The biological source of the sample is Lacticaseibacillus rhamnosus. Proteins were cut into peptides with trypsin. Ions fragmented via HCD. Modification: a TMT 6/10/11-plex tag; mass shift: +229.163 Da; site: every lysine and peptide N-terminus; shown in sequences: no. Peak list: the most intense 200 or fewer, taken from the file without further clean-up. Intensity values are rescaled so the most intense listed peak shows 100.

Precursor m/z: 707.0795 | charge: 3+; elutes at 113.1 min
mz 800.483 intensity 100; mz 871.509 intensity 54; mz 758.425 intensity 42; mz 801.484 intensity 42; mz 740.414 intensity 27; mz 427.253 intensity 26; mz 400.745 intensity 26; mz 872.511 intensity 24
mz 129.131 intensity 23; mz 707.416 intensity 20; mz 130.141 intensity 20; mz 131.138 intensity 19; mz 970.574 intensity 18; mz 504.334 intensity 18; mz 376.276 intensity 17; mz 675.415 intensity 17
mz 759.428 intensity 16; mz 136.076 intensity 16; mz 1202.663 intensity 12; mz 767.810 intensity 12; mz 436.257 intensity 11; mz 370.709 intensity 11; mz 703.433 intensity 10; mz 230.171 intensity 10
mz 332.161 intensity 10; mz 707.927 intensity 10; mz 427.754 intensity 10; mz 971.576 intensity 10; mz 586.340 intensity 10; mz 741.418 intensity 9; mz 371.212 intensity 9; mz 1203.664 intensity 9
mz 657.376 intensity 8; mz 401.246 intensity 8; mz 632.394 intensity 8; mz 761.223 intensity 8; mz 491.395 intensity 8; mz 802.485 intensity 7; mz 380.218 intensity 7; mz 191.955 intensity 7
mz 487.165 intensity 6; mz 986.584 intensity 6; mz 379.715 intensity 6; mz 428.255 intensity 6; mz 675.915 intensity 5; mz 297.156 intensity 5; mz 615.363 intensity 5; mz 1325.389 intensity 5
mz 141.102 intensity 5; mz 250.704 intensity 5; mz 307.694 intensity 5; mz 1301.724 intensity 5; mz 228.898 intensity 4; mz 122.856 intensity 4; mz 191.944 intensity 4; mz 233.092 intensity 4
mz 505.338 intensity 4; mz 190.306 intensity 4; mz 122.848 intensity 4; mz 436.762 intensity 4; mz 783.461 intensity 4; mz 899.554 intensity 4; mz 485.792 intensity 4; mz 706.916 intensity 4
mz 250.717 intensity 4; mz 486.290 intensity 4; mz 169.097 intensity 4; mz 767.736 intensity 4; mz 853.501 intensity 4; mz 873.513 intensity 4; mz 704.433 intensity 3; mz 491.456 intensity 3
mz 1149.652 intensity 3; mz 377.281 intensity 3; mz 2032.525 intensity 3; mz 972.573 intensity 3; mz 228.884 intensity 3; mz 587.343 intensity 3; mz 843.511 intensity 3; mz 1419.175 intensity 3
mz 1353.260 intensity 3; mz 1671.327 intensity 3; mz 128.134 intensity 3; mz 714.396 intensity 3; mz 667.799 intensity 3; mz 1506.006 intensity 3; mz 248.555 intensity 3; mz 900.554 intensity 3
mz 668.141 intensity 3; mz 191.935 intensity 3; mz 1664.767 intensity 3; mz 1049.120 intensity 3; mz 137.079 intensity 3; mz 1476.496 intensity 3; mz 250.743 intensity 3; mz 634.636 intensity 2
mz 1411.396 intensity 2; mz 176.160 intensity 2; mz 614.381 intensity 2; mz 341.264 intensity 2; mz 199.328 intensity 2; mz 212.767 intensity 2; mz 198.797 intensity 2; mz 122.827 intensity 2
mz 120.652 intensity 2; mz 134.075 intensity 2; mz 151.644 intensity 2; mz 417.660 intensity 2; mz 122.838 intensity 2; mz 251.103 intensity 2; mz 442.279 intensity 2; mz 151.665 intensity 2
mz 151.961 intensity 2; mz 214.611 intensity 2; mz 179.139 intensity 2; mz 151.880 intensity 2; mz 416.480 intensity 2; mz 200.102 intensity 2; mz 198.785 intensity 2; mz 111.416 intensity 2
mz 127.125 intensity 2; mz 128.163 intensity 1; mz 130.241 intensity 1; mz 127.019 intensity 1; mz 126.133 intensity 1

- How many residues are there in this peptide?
  16 residues.

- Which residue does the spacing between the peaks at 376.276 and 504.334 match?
  The gap is 128.058, which matches glutamine (Q), residue mass 128.059.

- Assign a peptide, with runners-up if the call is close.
  AIGDATLVYSVPAQQK
Reliability: 99%

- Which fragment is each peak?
  376.276 = y1, 504.334 = y2, 632.394 = y3, 703.433 = y4, 800.483 = y5, 400.745 = y5^2+, 899.554 = y6, 986.584 = y7, 1149.652 = y8, 586.340 = b4, 657.376 = b5, 758.425 = b6, 871.509 = b7, 970.574 = b8, 614.381 = y3-H2O, 615.363 = y3-NH3, 783.461 = y5-NH3, 740.414 = b6-H2O, 853.501 = b7-H2O, 1202.663 = b10-H2O, 1301.724 = b11-H2O, 843.511 = a7, 141.102 = internal-PA-CO, 169.097 = internal-PA, 200.102 = internal-AQ, 233.092 = internal-YS-H2O, 251.103 = internal-YS, 297.156 = internal-PAQ, 136.076 = imm(Y), 230.171 = whole tag, 126.133 = tag reporter, 127.125 = tag reporter, 128.134 = tag reporter, 129.131 = tag reporter, 130.141 = tag reporter, 131.138 = tag reporter, 137.079 = imm(Y) 13C, 377.281 = y1 13C, 401.246 = y5^2+ 13C, 505.338 = y2 13C, 587.343 = b4 13C, 704.433 = y4 13C, 741.418 = b6-H2O 13C, 759.428 = b6 13C, 801.484 = y5 13C, 802.485 = y5 13C2, 872.511 = b7 13C, 873.513 = b7 13C2, 900.554 = y6 13C, 971.576 = b8 13C, 972.573 = b8 13C2, 1203.664 = b10-H2O 13C

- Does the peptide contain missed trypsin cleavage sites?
  No missed sites.

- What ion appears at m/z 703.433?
  The peak at m/z 703.433 comes from y4, that is, the last 4 residues (AQQK), charge 1+.